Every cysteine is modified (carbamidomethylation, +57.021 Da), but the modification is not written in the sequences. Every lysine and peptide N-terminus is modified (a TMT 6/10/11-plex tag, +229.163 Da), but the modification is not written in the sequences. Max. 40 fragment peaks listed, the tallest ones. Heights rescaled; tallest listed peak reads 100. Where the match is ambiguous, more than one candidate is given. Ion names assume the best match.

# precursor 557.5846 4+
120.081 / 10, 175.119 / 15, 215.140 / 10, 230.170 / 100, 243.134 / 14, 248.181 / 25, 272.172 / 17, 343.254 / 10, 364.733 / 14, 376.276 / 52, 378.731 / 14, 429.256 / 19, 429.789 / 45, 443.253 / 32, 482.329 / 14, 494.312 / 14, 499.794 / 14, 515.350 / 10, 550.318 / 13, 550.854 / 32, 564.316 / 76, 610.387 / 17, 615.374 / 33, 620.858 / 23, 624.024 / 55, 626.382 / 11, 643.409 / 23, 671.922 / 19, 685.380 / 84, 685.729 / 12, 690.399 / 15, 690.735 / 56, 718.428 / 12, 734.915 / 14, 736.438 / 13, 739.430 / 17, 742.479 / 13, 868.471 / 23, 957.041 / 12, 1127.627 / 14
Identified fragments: 376.28 [y1+], 429.79 [y5++], 494.31 [y6++], 550.85 [y7++], 615.37 [y8++], 671.92 [y9++], 736.44 [y10++], 343.25 [b1+], 378.73 [b4++], 443.25 [b5++], 499.79 [b6++], 1127.63 [b7+], 564.32 [b7++], 620.86 [b8++], 685.38 [b9++], 734.92 [b10++], 515.35 [y2-NH3+], 643.41 [y3-NH3+], 742.48 [y4-NH3+], 482.33 [b2-NH3+], 610.39 [b3-NH3+], 739.43 [b4-NH3+], 868.47 [b5-NH3+], 215.14 [internal-EI-CO], 243.13 [internal-EI], 230.17 [cleaved tag]
Suggested sequence: IRQEEIEIEVVQRK (prob. 99%)
Mods: only the fixed ones | Molecular formula: C92[13C]8H173N25[15N]2O29 | Matched intensity: 72% | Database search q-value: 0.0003 | Observed mass: 2226.309 Da

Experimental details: The sample was sourced from Homo sapiens. Sample conditions: material: lung tissue; clinical group: never-smoker lung adenocarcinoma without EGFR or ALK alteration; extract: tryptic peptides, high-pH reversed-phase fraction, global proteome; fraction: 12. The peptides come from proteins digested with trypsin. Acquisition details: instrument Q Exactive, fragmentation HCD.